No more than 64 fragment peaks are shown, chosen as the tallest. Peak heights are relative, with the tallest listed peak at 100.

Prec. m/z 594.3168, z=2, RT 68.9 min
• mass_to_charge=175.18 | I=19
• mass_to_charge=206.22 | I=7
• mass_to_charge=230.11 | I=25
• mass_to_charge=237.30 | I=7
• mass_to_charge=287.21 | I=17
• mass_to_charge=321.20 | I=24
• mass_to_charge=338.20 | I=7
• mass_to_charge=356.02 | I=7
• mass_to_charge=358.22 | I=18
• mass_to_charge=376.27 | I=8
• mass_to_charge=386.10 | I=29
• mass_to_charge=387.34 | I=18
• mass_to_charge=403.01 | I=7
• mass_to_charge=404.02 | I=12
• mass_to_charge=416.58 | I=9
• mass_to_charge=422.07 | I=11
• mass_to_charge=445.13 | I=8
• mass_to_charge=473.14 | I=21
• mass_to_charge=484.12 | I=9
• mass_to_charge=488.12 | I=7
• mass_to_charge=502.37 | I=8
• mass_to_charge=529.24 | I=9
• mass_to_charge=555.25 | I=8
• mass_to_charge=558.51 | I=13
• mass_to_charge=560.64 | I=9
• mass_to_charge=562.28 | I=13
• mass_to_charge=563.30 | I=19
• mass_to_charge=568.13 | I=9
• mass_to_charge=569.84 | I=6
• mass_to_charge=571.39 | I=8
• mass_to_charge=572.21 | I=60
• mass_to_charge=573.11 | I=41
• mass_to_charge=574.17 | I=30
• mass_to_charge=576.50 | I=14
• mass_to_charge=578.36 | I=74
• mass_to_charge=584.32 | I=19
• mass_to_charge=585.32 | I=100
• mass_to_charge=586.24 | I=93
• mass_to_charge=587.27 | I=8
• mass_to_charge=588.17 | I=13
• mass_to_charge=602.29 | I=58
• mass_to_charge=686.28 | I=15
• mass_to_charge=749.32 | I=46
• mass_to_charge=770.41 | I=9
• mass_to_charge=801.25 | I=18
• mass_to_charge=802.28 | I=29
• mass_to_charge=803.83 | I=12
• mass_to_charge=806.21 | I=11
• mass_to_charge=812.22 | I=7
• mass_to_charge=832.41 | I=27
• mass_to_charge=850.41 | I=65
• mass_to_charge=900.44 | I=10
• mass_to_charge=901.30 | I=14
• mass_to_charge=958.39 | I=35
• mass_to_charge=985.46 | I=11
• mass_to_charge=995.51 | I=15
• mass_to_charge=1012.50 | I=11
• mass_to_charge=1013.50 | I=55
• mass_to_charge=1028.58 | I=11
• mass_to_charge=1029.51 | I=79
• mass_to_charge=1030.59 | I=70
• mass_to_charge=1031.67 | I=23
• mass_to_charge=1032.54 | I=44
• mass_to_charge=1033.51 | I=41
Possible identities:
#1 [TMT6plex]-GVSEFTYR [secure]
Modifications: a TMT 6/10/11-plex tag on the N-terminus
Monoisotopic mass: 1186.6185 Da
Error: +0.4 ppm
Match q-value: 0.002
Cleavage: one end was not made by the enzyme
Order not shown by the fragments: none
What each peak is:
* 175.18 = y1
* 338.20 = y2
* 586.24 = y4
* 802.28 = y6
* 901.30 = y7
* 287.21 = b1
* 386.10 = b2
* 473.14 = b3
* 602.29 = b4
* 749.32 = b5
* 850.41 = b6
* 1013.50 = b7
* 584.32 = b4-H2O
* 832.41 = b6-H2O
* 995.51 = b7-H2O
* 358.22 = a2
* 985.46 = a7
* 585.32 = parent-H2O²⁺
* 587.27 = y4 M+1

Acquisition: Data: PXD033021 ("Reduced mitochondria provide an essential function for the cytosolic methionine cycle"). Species: Paratrimastix pyriformis. Conditions of this sample: material: cells; tmt channels: differential centrifugation subcellular fractions (LOPIT). The enzyme used for digestion was trypsin. The measurements used Orbitrap Fusion as the mass spectrometer and CID for fragmentation. MS2 resolution: low (0.5 m/z tolerance).